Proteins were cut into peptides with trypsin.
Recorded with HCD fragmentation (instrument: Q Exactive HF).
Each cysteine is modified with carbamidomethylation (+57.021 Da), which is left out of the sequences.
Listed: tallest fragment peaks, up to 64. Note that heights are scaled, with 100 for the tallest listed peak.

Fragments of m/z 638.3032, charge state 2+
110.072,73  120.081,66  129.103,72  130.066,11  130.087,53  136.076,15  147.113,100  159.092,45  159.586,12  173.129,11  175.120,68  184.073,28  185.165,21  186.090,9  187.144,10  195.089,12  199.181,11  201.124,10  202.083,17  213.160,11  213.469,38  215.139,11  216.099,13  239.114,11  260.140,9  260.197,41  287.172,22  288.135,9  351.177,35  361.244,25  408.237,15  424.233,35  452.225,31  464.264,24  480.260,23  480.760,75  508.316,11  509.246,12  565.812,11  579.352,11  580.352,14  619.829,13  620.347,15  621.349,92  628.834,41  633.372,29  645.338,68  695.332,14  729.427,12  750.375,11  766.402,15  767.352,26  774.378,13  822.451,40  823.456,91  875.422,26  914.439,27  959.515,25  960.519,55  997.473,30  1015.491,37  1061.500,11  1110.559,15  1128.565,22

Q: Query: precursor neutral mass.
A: 1274.592 Da. Working: subtract the proton mass 1.00728 from the m/z, then multiply by 2.

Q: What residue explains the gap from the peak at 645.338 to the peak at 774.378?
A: For a gap of 129.040, the match is glutamate (E), with residue mass 129.043.

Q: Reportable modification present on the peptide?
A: No modifications to list.

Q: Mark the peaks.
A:
175.120 → y(1) +R
645.338 → y(5)
774.378 → y(6) +E
875.422 → y(7) +T
1061.500 → y(8) +W
120.081 → F immonium
159.092 → W immonium

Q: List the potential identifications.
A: VDWTEPFPER
Certainty: 99%

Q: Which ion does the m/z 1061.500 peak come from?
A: m/z 1061.500, ion y(8), the last 8 residues (WTEPFPER), charge 1+.

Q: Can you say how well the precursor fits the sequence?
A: -1.0 ppm, based on a calculated m/z of 638.3039.

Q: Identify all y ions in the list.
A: y1, y5, y6, y7 and y8.